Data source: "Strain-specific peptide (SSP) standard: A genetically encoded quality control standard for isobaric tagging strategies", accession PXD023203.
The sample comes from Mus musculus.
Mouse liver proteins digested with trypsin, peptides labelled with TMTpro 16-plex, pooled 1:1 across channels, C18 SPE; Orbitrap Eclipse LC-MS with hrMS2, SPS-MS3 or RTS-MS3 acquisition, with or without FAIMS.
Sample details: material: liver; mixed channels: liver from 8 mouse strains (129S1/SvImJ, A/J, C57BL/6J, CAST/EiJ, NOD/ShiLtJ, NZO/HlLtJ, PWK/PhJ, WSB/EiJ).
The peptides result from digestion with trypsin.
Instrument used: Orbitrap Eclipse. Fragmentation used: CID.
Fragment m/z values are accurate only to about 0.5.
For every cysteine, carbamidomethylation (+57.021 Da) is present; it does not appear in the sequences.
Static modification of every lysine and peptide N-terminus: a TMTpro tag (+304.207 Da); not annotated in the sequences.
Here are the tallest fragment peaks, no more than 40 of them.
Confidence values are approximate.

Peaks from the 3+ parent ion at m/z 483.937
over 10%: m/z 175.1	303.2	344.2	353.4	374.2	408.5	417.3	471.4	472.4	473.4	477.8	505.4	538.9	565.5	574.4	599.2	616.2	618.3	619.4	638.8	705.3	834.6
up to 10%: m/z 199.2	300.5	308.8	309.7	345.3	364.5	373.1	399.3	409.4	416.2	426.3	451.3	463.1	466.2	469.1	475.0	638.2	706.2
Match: LSISEQNAQR, probability 0.99
PTMs: only the fixed ones
Bond coverage: 7 of 9
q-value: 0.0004
From protein: Apolipoprotein B-100 (Apob, E9Q414)
Protein positions: 335-344
Protein's organism: Mus musculus
Neutral mass: 1448.789 Da
Stretches of unproven order: L1-S2, Q6-N7
Annotation: y(1) (175.1) | y(2) (303.2) | y(5) 2+ (308.8) | b(3) 2+ (309.7) | b(4) 2+ (353.4) | y(6) 2+ (373.1) | y(3) (374.2) | b(2) (505.4) | b(7) 2+ (538.9) | b(8)-H2O 2+ (565.5) | b(8) 2+ (574.4) | y(5) (616.2) | b(3) (618.3) | b(3) isotope (619.4) | b(9) 2+ (638.8) | b(4) (705.3) | b(4) isotope (706.2) | b(5) (834.6)